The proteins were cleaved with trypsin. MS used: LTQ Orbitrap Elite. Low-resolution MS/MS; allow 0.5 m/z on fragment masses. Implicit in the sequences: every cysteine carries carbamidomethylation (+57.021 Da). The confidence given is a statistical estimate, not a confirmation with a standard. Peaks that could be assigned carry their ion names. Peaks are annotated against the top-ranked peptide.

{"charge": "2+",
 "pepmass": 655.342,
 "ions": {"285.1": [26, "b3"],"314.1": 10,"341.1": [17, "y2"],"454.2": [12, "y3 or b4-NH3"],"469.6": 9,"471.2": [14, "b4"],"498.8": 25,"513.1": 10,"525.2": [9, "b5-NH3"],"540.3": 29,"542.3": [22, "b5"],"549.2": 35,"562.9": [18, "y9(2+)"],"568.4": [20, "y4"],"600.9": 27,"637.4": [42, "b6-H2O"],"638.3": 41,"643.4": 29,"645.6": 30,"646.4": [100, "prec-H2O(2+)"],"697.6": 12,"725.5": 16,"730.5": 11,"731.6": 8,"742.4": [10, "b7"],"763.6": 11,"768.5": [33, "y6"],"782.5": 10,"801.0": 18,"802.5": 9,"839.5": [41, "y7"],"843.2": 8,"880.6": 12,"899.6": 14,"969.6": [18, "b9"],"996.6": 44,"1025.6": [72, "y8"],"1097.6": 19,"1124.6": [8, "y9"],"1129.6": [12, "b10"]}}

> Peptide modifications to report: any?
Reportable modification: yes; a heavy SILAC label on R11.

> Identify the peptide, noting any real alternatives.
NAVWALSNLCR[Label:13C(6)] - high